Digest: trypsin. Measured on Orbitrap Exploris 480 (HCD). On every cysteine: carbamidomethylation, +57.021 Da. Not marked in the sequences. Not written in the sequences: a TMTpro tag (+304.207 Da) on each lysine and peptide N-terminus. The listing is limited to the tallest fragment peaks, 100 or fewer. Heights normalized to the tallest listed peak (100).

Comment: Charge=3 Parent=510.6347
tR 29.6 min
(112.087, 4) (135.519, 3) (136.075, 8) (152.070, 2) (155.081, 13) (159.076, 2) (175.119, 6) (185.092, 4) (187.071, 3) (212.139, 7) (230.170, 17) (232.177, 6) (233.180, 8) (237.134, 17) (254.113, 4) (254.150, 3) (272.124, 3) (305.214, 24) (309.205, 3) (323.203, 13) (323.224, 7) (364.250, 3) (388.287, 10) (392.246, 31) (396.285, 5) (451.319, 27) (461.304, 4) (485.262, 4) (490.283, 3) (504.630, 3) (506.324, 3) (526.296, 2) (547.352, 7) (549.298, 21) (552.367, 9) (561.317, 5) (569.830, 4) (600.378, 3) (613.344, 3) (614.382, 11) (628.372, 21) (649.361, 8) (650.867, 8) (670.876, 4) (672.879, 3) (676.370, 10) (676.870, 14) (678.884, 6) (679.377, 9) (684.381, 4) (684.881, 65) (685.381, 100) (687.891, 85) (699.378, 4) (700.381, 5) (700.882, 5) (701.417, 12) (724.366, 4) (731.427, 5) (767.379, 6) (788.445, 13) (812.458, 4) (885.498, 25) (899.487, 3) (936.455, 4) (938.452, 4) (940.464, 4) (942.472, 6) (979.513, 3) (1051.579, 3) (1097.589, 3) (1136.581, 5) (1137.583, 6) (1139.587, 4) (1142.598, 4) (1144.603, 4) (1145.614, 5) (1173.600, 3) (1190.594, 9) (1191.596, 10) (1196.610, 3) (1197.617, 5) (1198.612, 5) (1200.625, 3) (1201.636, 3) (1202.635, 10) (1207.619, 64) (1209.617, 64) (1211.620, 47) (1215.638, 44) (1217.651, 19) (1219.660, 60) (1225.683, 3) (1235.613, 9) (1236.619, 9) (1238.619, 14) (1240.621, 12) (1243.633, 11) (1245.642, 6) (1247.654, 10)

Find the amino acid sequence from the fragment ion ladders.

The 3+ precursor ion, m/z 510.6347, has neutral mass 1528.882 Da.

y series, C-terminal residue first, counted from water plus a proton (19.018):
y1 451.319: +432.301 = K(+304.21)
y2 614.382: +163.063 = Y
y3 701.417: +87.035 = S
y4 788.445: +87.028 = S
y5 885.498: +97.053 = P
The whole peptide (MH+) lies 644.39 above the last y ion, matching a gap, left open

These singly charged ions give only part of the sequence: (644.39 Da)PSSYK.

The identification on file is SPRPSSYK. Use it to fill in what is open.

(tmtpro)-SPR weighs 644.393, for the gap of 644.39.
Total: 1528.886 Da calculated, 1528.882 Da from the precursor.

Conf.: 99%
Ions assigned: b1 at 392.246 | y1 at 451.319 | y5 at 885.498 | cleaved tag at 305.214 | b3-17 at 628.372 | b3(2+) at 323.203 | y4 at 788.445 | y3 at 701.417 | y2 at 614.382 | immonium Y at 136.075 | y7-17(2+) at 561.317 | immonium R-17 at 112.087 | a2 at 461.304 | b5-17 at 812.458 | y3-17 at 684.381 | y7(2+) at 569.830 | a1 at 364.250 | b6-17 at 899.487 | p-18(3+) at 504.630